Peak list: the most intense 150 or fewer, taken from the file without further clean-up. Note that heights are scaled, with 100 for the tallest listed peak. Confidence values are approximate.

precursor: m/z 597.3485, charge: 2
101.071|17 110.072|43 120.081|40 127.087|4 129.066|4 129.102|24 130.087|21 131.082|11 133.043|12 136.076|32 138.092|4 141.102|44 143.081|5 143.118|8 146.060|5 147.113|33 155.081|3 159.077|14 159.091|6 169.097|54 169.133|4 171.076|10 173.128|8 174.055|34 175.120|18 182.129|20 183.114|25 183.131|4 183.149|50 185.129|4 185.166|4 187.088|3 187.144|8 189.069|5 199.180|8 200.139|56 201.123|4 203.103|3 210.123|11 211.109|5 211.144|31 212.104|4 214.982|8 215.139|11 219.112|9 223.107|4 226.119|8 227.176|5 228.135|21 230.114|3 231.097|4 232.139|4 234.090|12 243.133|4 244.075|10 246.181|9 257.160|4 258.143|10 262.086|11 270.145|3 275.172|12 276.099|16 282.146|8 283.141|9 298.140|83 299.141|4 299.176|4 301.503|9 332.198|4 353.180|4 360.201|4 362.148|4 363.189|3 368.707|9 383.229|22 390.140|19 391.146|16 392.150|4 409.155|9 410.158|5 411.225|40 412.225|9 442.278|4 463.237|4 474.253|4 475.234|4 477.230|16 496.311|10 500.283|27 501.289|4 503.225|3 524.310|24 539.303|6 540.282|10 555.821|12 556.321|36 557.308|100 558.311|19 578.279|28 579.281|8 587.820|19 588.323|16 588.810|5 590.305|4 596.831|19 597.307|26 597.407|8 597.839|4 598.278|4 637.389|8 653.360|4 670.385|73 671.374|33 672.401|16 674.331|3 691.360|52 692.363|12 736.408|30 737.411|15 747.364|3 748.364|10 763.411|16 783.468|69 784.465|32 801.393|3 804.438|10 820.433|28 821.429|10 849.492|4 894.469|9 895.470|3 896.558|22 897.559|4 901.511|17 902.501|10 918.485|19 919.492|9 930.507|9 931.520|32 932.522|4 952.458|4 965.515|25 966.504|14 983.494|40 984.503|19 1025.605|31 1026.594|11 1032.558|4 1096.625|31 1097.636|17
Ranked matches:
* PAEILLGPQQK - firm, 99%
Mods: none
Chemical formula: C54H92N14O16
Monoisotopic mass: 1192.6816 Da
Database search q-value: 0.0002
Taxon: Gallus gallus
Order not fixed by the main ion series: P8-Q9
Peak assignments: y1 +K = 147.113, y2 +Q = 275.172, y4 +PQ = 500.283, y5 +G = 557.308, y6 +L = 670.385, y7 +L = 783.468, y8 +I = 896.558, y9 +E = 1025.605, y10 +A = 1096.625, b2 +PA = 169.097, b3 +E = 298.140, b4 +I = 411.225, b5 +L = 524.310, b6 +L = 637.389, y1-H2O = 129.102, y1-NH3 = 130.087, y2-H2O = 257.160, y2-NH3 = 258.143, y5-NH3 = 540.282, y6-NH3 = 653.360, b9-H2O = 901.511, b9-NH3 = 902.501, a2 = 141.102, a3 = 270.145, a4 = 383.229, a5 = 496.311, int(GPQ) = 283.141, immonium Q = 101.071, b3 13C = 299.141, b4 13C = 412.225, y4 13C = 501.289, y5 13C = 558.311, y7 13C = 784.465, y8 13C = 897.559, y10 13C = 1097.636

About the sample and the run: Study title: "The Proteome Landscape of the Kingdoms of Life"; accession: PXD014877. Conditions of this sample: organism: Gallus gallus; fraction: high-pH fraction 7. enzyme=trypsin. Setup: Q Exactive, HCD.